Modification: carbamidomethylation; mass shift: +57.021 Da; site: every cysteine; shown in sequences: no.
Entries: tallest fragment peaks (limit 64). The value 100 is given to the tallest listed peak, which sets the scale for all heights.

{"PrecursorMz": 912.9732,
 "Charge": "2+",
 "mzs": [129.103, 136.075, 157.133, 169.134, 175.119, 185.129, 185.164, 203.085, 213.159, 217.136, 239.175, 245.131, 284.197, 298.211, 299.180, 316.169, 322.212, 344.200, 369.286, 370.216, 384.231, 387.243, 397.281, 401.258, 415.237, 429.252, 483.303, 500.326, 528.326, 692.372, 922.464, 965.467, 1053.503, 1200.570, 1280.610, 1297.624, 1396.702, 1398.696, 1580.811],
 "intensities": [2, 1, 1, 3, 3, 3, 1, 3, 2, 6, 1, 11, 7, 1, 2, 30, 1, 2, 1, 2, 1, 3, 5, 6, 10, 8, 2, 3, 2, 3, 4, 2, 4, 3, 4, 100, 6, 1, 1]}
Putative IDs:
1. LMALVPFMTEFQLER, high, 99%
Modified residues: none
Chemical formula: C84H133N19O22S2
Monoisotopic mass: 1823.9314 Da
Precursor error: +0.2 ppm
Intensity explained: 86%
Bonds covered: 9 of 14
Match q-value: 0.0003
Precursor neutral mass: 1823.932 Da
Fragment assignments:
mz,ion
157.133,AL-CO internal
175.119,y1
185.129,AL internal
185.164,LV-CO internal
203.085,MA internal
213.159,LV internal
217.136,a2
245.131,b2
284.197,ALV internal
316.169,b3
401.258,a4
415.237,MALV internal
429.252,b4
500.326,a5
528.326,b5
692.372,y5
922.464,y7
1053.503,y8
1200.570,y9
1297.624,y10
1396.702,y11
1580.811,y13

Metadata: Taxonomy: Nematostella vectensis. The protease used was trypsin. Spectrometer: Q Exactive. The peak lists were processed by MaxQuant, which moves fragments of known charge to their 1+ m/z.